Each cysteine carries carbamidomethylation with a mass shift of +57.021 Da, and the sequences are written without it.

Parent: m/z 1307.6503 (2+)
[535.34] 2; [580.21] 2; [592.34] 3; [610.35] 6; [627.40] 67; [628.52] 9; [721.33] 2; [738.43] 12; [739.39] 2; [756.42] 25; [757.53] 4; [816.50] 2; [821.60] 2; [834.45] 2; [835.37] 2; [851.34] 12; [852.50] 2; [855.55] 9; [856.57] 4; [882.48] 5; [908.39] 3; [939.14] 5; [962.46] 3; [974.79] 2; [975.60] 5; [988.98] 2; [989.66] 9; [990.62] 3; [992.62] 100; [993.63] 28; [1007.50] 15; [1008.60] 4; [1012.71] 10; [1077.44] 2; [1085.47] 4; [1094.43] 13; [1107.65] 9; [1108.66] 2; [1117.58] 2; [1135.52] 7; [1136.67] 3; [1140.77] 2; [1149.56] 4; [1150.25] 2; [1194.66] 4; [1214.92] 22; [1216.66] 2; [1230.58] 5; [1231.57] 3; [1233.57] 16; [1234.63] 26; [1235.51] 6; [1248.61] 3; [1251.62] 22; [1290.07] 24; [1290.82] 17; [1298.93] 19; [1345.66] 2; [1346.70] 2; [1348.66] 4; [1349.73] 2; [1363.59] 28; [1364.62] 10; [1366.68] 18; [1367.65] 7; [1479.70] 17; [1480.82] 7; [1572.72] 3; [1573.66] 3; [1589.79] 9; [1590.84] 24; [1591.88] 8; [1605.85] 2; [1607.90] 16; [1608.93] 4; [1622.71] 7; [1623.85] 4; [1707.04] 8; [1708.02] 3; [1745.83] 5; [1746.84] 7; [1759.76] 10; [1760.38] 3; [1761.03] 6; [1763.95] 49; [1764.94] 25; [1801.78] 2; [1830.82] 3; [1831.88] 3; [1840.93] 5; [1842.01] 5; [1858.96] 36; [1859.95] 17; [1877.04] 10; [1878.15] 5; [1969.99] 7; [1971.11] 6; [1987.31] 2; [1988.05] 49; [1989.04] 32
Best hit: GELQYFIGVQLDGSDHVEPLQNR
Est. probability: 99%
Modified residues: none
Calculated mass: 2613.2823 Da
Residues whose order the peaks leave open: G1-E2, L3-Q4, S14-D15, P19-R23
Ion assignments:
627.40 → y5
756.42 → y6
855.55 → y7
992.62 → y8
1194.66 → y10
1251.62 → y11
1366.68 → y12
1479.70 → y13
1607.90 → y14
1707.04 → y15
1763.95 → y16
882.48 → y16^2
1877.04 → y17
939.14 → y17^2
1012.71 → y18^2
1094.43 → y19^2
1214.92 → y21^2
738.43 → b6
851.34 → b7
908.39 → b8
1007.50 → b9
1135.52 → b10
1248.61 → b11
1363.59 → b12
1622.71 → b15
1759.76 → b16
1858.96 → b17
1988.05 → b18
610.35 → y5-NH3
975.60 → y8-NH3
1233.57 → y11-H2O
1234.63 → y11-NH3
1348.66 → y12-H2O
1589.79 → y14-H2O
1590.84 → y14-NH3
1745.83 → y16-H2O
1746.84 → y16-NH3
721.33 → b6-NH3
834.45 → b7-NH3
989.66 → b9-H2O
1117.58 → b10-H2O
1345.66 → b12-H2O
1605.85 → b15-NH3
1840.93 → b17-H2O
1969.99 → b18-H2O
1107.65 → y9 or a10
1298.93 → precursor-H2O^2
628.52 → y5 13C
757.53 → y6 13C
852.50 → b7 13C
856.57 → y7 13C
993.63 → y8 13C
1008.60 → b9 13C
1136.67 → b10 13C
1235.51 → y11-NH3 13C
1364.62 → b12 13C
1367.65 → y12 13C
1480.82 → y13 13C
1591.88 → y14-NH3 13C
1608.93 → y14 13C
1623.85 → b15 13C
1708.02 → y15 13C
1764.94 → y16 13C
1878.15 → y17 13C
1971.11 → b18-H2O 13C
1989.04 → b18 13C

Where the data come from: The biological material was derived from Arabidopsis thaliana. Enzymatic digestion was performed using trypsin. These spectra were measured on LTQ Orbitrap. Fragments were measured at unit resolution, so match them within 0.5 m/z.